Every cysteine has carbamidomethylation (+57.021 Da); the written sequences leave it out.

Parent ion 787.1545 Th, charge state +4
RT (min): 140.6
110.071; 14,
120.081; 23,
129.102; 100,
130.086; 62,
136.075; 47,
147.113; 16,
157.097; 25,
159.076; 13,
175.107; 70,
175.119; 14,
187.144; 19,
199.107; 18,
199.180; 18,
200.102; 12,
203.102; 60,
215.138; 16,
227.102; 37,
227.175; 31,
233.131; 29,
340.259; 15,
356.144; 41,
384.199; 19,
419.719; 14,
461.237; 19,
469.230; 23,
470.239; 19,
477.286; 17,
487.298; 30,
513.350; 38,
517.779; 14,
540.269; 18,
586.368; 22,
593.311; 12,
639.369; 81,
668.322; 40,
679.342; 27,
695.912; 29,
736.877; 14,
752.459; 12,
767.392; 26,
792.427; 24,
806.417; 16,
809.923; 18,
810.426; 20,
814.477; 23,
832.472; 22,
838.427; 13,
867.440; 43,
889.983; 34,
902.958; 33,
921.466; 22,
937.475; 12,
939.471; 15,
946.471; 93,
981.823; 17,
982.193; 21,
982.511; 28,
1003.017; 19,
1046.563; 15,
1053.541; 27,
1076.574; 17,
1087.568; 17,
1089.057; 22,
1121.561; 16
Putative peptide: TTPEEIAQVATISAN[Deamidated]GDKEIGNIISDAMKK (90%)
Molecular formula: C133H225N35O50S
Monoisotopic mass: 3144.5860 Da
Precursor error: +0.9 ppm
From protein: 60 kDa heat shock protein, mitochondrial (HSPD1, P10809)
Residues: 163-192
Peak annotations: y1-H2O = 129.102, y1-NH3 = 130.086, y1 = 147.113, a2 = 175.107, b2 = 203.102, internal PEE = 356.144, internal PEEI = 469.230, y4 = 477.286, internal PEEIA = 540.269, internal PEEIAQ = 668.322, y6 = 679.342, y7 = 792.427, y15++ = 809.923, y15++ isotope = 810.426, y16++ = 867.440, y17++ = 902.958, y18-H2O++ = 937.475, y18++ = 946.471, y19++ = 1003.017, y20++ = 1053.541, y10 = 1076.574, y21++ = 1089.057

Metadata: The sample was sourced from Homo sapiens. Recorded for this sample: strain: primary erythroid progenitor (CFU-E) cells; material: whole cell lysate; clinical group: healthy donor; treatment: unstimulated, growth factor deprived; method: label-free LC-MS/MS, Q Exactive. MS/MS fragmentation: HCD.